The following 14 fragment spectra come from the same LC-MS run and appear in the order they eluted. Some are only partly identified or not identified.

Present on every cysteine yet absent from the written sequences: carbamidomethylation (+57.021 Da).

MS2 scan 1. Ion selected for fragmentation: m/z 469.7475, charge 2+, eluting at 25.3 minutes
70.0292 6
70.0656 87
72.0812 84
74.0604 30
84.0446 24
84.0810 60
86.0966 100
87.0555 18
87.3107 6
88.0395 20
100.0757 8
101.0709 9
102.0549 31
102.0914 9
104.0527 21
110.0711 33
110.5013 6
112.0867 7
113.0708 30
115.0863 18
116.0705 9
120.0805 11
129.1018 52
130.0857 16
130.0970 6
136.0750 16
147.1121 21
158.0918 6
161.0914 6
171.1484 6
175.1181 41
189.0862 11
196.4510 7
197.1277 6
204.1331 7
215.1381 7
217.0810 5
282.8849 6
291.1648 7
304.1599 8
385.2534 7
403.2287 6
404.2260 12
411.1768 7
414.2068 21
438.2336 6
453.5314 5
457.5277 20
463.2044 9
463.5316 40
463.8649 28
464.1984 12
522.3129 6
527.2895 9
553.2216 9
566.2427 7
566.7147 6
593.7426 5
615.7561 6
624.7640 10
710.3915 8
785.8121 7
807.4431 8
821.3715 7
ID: no peptide assigned
Observed mass: 937.480 Da

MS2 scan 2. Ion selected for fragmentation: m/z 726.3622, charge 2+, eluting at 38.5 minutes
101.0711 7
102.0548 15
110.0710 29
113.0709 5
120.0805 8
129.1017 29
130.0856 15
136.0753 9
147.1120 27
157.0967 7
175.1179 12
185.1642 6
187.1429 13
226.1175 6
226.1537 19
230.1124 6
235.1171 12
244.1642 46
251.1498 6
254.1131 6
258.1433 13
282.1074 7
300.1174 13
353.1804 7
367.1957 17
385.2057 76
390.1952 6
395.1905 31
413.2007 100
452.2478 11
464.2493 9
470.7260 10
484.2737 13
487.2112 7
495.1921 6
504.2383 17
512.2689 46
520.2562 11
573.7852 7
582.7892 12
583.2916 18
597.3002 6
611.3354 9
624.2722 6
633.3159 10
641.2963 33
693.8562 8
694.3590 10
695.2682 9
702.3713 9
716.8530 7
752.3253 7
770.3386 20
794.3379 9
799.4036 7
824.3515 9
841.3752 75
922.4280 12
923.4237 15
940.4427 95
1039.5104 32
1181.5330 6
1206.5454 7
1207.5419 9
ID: none found
Observed mass: 1450.710 Da

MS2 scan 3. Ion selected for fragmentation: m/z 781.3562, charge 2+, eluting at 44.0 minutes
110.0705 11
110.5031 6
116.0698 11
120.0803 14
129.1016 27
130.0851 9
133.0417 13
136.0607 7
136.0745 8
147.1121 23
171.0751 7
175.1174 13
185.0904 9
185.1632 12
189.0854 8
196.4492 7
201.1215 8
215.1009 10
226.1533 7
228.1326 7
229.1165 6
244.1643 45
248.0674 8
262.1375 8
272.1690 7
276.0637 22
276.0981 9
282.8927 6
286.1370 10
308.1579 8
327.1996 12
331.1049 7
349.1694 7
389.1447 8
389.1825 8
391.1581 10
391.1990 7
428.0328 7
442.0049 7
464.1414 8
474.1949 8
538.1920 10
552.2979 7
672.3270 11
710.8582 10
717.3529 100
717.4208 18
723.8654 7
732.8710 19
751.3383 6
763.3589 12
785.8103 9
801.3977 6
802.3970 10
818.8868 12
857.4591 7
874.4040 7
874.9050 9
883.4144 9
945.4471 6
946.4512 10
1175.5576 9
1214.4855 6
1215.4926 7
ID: no peptide assigned
Observed mass: 1560.698 Da

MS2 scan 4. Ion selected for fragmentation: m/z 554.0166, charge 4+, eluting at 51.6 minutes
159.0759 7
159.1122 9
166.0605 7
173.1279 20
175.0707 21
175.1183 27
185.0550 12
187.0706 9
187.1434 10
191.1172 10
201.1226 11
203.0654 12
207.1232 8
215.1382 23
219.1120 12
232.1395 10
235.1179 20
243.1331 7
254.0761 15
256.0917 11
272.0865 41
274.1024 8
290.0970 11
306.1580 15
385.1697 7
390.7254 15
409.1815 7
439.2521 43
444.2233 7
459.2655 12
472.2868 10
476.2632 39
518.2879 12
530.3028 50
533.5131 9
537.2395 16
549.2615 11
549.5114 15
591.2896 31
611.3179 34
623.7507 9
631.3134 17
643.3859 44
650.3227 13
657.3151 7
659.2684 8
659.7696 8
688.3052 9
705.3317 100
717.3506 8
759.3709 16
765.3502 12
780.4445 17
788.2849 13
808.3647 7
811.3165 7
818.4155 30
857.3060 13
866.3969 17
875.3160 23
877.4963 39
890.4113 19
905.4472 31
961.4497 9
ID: no reliable match
Observed mass: 2212.037 Da
Several fragments fit a peptide of similar m/z: QM(+15.99)ERDESVGESAPHIANIGR (4+), giving y1 175.1183, y2 232.1395, y4 459.2655, y5 530.3028, y6 643.3859, y7 780.4445, y8 877.4963

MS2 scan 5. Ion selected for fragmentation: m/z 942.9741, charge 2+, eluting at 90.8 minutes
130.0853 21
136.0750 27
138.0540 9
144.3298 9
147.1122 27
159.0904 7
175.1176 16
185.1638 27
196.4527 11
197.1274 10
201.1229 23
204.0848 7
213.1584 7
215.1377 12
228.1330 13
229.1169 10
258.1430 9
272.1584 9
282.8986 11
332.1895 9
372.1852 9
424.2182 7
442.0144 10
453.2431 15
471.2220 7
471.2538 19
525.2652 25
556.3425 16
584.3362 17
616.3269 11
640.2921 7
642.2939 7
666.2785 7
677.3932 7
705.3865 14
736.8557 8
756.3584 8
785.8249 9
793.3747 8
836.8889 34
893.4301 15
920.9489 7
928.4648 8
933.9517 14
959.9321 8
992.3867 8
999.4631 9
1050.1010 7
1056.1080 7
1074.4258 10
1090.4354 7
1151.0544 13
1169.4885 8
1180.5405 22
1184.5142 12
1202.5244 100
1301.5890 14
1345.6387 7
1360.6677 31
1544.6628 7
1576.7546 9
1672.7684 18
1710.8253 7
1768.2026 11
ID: none found
Observed mass: 1883.934 Da

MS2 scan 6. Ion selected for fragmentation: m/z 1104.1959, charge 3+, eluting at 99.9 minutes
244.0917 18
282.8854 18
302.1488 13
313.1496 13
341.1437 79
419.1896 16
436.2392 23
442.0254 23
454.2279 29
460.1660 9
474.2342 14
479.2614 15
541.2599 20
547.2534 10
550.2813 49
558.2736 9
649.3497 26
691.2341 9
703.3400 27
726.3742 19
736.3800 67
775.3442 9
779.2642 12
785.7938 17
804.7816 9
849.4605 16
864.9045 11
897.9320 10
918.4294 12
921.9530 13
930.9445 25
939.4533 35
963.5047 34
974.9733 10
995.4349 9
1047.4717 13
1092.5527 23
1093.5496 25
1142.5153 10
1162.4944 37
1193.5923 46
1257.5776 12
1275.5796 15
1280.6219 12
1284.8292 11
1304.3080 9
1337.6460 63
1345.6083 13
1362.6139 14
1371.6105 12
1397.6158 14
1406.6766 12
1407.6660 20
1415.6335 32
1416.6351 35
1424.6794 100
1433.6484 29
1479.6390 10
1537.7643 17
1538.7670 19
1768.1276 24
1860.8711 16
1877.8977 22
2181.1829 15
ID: none found
Observed mass: 3309.566 Da

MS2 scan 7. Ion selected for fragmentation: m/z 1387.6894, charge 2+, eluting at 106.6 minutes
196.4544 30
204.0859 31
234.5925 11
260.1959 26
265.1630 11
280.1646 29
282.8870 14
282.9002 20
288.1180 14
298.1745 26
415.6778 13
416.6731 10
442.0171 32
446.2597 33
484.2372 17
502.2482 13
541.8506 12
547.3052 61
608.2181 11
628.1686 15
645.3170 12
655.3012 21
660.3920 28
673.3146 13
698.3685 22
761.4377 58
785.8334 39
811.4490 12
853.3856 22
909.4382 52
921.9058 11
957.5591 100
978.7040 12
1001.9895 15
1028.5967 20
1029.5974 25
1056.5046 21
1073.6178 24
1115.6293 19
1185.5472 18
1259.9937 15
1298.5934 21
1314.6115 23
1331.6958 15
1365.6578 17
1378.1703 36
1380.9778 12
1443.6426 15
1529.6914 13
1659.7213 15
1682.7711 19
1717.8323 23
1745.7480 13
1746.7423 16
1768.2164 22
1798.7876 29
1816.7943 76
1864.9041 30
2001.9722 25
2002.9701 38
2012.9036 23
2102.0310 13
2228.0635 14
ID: none found
Observed mass: 2773.364 Da

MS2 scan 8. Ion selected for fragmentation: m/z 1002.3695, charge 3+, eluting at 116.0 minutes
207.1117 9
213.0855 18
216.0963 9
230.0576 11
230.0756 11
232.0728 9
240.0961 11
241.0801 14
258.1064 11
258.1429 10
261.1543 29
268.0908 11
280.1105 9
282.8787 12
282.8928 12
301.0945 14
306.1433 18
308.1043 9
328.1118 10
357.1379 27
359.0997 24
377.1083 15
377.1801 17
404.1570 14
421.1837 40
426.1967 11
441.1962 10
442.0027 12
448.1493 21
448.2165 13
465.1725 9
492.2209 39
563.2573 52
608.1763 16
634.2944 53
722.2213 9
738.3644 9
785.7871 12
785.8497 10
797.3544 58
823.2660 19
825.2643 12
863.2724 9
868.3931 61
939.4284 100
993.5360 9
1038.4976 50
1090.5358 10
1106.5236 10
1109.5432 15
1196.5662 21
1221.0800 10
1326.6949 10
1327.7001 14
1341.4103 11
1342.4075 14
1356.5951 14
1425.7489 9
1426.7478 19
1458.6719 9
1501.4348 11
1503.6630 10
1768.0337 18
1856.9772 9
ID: unknown
Observed mass: 3004.087 Da

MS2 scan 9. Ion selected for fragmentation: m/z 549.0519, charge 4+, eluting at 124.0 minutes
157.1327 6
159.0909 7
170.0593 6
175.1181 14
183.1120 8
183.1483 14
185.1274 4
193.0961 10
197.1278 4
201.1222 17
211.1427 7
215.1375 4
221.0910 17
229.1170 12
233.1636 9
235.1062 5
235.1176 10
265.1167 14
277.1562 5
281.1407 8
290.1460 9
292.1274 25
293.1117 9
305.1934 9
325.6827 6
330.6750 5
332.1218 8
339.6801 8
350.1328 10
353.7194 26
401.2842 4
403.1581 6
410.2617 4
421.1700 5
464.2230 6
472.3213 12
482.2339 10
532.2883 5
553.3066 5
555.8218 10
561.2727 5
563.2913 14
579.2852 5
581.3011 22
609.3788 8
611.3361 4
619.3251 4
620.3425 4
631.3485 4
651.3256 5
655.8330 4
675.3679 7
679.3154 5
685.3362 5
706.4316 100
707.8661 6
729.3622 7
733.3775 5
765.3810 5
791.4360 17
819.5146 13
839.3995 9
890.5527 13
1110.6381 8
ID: unassigned
Observed mass: 2192.178 Da

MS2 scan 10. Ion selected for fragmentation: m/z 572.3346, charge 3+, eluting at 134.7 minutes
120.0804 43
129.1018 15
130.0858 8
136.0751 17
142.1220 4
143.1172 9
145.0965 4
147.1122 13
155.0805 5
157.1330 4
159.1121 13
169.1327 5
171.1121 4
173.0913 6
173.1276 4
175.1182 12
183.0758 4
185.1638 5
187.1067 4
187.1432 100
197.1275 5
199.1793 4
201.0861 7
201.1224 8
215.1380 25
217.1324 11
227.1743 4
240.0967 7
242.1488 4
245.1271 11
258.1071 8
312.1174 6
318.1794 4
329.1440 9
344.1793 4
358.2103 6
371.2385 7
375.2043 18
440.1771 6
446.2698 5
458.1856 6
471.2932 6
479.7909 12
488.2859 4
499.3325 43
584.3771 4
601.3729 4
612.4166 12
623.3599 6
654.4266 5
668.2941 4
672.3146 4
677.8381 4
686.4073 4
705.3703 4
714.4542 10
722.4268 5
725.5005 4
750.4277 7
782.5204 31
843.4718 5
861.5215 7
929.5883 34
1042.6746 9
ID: no reliable match
Observed mass: 1713.982 Da

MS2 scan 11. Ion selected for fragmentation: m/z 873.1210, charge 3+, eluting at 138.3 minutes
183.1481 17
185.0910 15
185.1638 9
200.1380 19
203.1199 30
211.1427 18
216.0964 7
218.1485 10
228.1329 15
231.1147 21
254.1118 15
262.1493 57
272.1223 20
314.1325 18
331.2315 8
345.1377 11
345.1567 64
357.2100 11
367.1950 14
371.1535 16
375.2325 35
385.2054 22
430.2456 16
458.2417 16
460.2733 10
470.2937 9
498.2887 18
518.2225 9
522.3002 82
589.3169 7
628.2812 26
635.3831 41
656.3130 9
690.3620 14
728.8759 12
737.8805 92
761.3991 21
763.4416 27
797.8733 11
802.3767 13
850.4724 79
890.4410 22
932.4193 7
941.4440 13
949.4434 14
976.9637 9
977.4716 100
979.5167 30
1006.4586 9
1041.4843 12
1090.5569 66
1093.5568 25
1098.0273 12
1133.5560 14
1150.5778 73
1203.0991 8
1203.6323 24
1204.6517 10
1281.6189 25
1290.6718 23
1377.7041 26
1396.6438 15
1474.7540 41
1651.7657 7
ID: unknown
Observed mass: 2616.341 Da

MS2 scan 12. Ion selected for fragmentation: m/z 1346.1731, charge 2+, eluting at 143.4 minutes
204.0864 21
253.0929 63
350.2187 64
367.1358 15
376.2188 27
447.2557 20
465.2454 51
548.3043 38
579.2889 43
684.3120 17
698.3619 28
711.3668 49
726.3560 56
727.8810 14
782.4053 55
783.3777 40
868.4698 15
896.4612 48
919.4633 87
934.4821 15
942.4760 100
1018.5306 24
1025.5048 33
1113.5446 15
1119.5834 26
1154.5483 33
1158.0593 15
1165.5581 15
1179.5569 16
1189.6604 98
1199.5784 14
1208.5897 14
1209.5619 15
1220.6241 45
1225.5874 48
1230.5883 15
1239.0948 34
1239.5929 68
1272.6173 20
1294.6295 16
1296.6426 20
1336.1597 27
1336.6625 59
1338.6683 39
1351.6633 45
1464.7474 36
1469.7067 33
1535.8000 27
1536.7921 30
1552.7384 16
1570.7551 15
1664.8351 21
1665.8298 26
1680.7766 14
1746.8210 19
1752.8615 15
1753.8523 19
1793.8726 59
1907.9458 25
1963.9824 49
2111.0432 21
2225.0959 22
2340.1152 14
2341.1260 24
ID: QQNRQDM(+15.99)KTAGPQHLFLFLSCR, 0.30; VFFFLIPPCSVVEEEAVEEEPPK, 0.20
Different peptides fit this precursor.
Observed mass: 2690.332 Da
Explained peaks (best match):
942.4760  y7
1199.5784  b10-H2O
2340.1152  b20-NH3
2341.1260  b20-NH3+i

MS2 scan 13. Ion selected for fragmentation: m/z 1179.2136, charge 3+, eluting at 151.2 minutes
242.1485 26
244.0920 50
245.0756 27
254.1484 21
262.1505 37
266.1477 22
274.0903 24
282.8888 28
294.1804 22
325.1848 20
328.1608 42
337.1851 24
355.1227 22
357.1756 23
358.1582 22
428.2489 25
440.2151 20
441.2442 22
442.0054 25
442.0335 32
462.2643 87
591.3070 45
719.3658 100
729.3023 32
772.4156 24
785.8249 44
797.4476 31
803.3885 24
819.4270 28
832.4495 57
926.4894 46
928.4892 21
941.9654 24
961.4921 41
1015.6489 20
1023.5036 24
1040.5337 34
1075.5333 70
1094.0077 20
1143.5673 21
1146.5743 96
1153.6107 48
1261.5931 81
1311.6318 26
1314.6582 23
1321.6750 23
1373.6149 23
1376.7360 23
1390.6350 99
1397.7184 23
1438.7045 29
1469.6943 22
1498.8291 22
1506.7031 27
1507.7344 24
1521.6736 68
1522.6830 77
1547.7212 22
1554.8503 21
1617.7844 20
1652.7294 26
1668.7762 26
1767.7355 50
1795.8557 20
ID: unidentified
Observed mass: 3534.619 Da

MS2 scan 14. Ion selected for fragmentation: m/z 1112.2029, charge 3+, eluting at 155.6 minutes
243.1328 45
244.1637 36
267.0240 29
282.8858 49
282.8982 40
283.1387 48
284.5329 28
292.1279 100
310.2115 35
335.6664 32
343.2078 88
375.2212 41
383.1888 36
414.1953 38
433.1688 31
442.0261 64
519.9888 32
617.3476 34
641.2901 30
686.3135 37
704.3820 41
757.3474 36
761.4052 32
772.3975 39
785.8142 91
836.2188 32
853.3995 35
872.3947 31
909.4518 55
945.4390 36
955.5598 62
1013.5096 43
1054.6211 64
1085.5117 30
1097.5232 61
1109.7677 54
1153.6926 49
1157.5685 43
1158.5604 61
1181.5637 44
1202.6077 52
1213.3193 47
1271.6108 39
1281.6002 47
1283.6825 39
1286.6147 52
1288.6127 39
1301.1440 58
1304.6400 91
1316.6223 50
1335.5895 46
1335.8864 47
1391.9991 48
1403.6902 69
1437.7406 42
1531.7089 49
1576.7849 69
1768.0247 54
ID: unidentified
Observed mass: 3333.587 Da

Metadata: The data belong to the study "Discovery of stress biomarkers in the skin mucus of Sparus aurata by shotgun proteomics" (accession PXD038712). Source organism: Sparus aurata. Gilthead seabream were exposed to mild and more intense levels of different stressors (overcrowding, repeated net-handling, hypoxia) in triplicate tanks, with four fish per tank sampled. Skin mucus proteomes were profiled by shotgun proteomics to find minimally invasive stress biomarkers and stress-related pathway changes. The protease here was trypsin. What were the spectra measured on? Q Exactive.